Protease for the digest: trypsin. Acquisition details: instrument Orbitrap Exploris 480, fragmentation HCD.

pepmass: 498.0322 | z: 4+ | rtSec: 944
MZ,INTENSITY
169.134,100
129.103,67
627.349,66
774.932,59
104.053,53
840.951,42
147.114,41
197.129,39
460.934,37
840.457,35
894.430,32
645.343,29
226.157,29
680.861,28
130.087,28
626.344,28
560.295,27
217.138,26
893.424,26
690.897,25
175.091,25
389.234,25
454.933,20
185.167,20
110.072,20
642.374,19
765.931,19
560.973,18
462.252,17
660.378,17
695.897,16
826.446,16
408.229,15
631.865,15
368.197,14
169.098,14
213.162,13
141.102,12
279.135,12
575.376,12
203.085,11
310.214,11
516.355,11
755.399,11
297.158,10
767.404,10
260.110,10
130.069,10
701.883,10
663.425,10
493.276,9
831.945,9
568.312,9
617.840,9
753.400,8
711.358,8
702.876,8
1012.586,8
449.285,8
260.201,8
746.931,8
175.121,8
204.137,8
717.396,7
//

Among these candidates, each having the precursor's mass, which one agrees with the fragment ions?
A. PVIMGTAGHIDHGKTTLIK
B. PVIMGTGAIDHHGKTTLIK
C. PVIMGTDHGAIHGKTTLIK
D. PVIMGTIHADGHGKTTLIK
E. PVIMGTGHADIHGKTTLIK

Option: A; peptide: PVIMGTAGHIDHGKTTLIK. Matching the b and y ions to the spectrum gives 12 for A, 10 for B, 9 for C, 9 for D and 9 for E.

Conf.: 99%
Ions assigned: 169.134 a2 | 129.103 y1-H2O | 774.932 y15 2+ | 104.053 M immonium | 840.951 y16 2+ isotope | 147.114 y1 | 197.129 b2 | 840.457 y16 2+ | 130.087 y1-NH3 | 110.072 H immonium | 765.931 y15-H2O 2+ | 660.378 y12 2+ | 695.897 y13 2+ | 631.865 y11 2+ | 575.376 y5 | 310.214 b3 | 831.945 y16-NH3 2+ | 1012.586 y9 | 449.285 y8 2+ | 260.201 y2